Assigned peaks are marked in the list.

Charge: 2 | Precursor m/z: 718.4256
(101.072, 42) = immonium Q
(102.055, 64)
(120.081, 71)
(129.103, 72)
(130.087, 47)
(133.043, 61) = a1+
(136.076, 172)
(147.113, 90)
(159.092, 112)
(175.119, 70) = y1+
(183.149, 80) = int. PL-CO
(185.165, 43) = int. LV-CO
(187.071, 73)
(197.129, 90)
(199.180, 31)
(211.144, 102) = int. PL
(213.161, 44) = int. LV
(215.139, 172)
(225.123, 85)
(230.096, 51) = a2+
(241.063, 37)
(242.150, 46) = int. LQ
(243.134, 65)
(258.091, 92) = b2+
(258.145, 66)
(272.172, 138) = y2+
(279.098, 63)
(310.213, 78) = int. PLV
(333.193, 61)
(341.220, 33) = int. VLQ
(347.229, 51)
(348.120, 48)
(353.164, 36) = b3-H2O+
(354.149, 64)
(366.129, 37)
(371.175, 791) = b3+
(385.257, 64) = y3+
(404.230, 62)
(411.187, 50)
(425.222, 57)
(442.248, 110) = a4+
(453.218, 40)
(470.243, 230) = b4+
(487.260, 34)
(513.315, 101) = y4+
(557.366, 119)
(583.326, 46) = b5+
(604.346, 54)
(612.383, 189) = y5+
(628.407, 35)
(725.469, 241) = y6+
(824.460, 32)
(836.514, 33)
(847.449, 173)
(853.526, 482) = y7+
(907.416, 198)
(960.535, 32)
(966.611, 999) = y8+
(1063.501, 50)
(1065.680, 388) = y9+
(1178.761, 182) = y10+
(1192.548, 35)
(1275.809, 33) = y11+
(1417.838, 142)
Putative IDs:
1. C(cam)PLVLQLVQLPR (99%)
Formula: C65H114N18O16S
Precursor error: -1.0 ppm
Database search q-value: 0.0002
Observed mass: 1434.837 Da

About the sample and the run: Origin (species): Trypanosoma brucei. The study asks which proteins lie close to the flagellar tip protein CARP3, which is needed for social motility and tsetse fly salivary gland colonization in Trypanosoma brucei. The sample: material: cells; time: bloodstream form. Protein cleavage by trypsin. Tandem mass spectra were obtained on Q Exactive. Multiply charged fragments may be listed at their singly charged m/z, since the data were charge-deconvoluted.